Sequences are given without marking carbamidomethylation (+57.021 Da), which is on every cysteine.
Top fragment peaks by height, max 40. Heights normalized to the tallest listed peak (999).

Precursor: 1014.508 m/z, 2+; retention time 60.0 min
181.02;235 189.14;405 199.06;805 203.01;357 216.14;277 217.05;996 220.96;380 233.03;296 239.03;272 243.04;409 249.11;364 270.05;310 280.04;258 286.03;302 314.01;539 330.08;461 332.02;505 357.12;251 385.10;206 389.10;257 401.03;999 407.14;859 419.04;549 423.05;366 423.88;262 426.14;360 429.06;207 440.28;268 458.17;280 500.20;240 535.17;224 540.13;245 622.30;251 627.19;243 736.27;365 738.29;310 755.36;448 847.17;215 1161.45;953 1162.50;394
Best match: DTDSVTFTPTVQNSKPYK, probability 90%
Elemental formula: C89H138N22O32; Calculated mass: 2026.9848 Da; Intensity explained: 54%; Protein match: Conserved structural protein (ORF84, F1D1A6); Protein positions: 83-100; Precursor neutral mass: 2027.001 Da; Order taken from the database: D1-T2, V5-T8, P9-Q12, P16-K18
Fragment annotation:
407.14  y3
535.17  y4
622.30  y5
736.27  y6
1161.45  y10
217.05  b2
332.02  b3
419.04  b4
389.10  y3-H2O
199.06  b2-H2O
314.01  b3-H2O
401.03  b4-H2O
500.20  b5-H2O
189.14  a2
738.29  a7
1162.50  y10 M+1

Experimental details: Species listed for the study: Vibrio cholerae O1 biovar El Tor str. N16961 and Vibrio phage ICP1_2006_E. Recorded for this sample: strain: ICP1_2006_Dha_E deltaCRISPR deltacas2-3; material: purified ICP1 virions; genotype: PLE-negative host; treatment: infection with ICP1_2006_Dha_E deltaCRISPR deltacas2-3 at MOI 2.5. Protease: trypsin. These are HCD spectra acquired on Orbitrap Fusion Lumos. The fragment scans are low resolution (about ±0.5 m/z).